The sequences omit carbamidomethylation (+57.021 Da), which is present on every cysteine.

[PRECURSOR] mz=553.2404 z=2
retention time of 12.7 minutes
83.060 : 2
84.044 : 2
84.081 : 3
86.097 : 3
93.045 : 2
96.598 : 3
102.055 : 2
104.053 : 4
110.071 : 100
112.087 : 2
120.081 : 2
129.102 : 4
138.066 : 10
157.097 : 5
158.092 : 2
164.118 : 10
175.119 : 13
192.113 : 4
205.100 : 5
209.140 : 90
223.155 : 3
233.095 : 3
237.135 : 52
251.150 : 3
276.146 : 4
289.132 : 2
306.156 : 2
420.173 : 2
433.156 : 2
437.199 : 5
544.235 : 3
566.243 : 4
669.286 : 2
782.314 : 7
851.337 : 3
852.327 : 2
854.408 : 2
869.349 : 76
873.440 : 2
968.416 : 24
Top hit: HVSSEEMMR [0.90]
Modified residues: none; Chemical formula: C43H72N14O16S2; Calculated monoisotopic mass: 1104.4692 Da; Explained intensity: 86%; Cleavages seen: 7 of 8; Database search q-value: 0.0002; Order not fixed by the main ion series: S4-E5
Fragment matches: immonium E-H2O (84.044), immonium E (102.055), immonium M (104.053), immonium H (110.071), immonium R-NH3 (112.087), y1-NH3 (158.092), y1 (175.119), a2 (209.140), b2 (237.135), y2-NH3 (289.132), y2 (306.156), y3-NH3 (420.173), SSEE internal (433.156), y3 (437.199), parent-H2O++ (544.235), y4 (566.243), b6 (669.286), y6 (782.314), y7-H2O (851.337), y7-NH3 (852.327), y7 (869.349), y8 (968.416)

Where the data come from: Sample origin: Mus musculus. Sample details: material: brain tryptic digest; dose: 500 ng peptide injected. The protease here was trypsin. Fragment spectra were generated by HCD and measured on Q Exactive.